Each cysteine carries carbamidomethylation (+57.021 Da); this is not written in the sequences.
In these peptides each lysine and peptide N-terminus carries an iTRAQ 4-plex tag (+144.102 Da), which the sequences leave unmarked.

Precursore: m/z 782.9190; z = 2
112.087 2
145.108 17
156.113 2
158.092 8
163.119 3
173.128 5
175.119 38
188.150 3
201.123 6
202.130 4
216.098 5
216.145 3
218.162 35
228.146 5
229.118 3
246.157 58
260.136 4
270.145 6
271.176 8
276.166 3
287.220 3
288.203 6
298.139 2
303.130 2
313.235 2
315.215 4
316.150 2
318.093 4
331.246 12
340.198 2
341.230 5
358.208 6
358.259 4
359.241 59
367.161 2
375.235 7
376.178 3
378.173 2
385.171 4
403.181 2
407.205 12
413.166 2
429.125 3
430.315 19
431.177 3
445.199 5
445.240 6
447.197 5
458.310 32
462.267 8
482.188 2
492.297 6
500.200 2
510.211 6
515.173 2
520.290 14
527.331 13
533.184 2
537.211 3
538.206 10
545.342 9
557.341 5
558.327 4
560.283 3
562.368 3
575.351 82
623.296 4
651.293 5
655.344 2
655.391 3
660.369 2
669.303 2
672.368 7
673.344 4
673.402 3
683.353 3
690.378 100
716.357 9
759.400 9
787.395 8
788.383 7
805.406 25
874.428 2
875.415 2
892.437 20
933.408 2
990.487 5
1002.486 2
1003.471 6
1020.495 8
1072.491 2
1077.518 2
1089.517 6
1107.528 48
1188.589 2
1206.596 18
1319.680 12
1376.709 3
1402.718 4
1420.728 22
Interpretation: TLVSQSN[+0.9840]DLSSLR (near certain)
Modified residues: deamidation on N7 | Theoretical neutral mass: 1563.8226 Da | Precursor mass error: +0.5 ppm | Intensity explained: 78% | Backbone bonds with an ion: 12 of 12 | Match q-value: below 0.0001 | From protein: Sperm acrosome-associated protein 9 (Spaca9, Q7TPM5) | Protein positions: 102-114 | Residues the ladder does not order: none
Peak labels: imm R-17 112.087 | tag ion 145.108 | y1-17 158.092 | LS-28 internal 173.128 | y1 175.119 | LS internal 201.123 | SQ internal 216.098 | a1 218.162 | DL internal 229.118 | b1 246.157 | y2-17 271.176 | y2 288.203 | DLS-18 internal 298.139 | SQS internal 303.130 | DLS internal 316.150 | SN[+0.9840]D internal 318.093 | a2 331.246 | b2-18 341.230 | y3-17 358.208 | b2 359.241 | y3 375.235 | DLSS internal 403.181 | a3 430.315 | SN[+0.9840]DL internal 431.177 | y4-17 445.240 | b3 458.310 | y4 462.267 | b4-18 527.331 | b4 545.342 | y5-18 557.341 | y5-17 558.327 | y5 575.351 | b5-18 655.391 | y6-18 672.368 | b5 673.402 | y6 690.378 | y7-18 787.395 | y7-17 788.383 | y7 805.406 | y8-18 874.428 | y8-17 875.415 | y8 892.437 | b8 990.487 | y9-18 1002.486 | y9-17 1003.471 | y9 1020.495 | y10-18 1089.517 | y10 1107.528 | y11-18 1188.589 | y11 1206.596 | y12 1319.680

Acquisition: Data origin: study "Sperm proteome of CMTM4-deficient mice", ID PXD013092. Organism: Mus musculus. Digest: trypsin. Spectrometer: Q Exactive.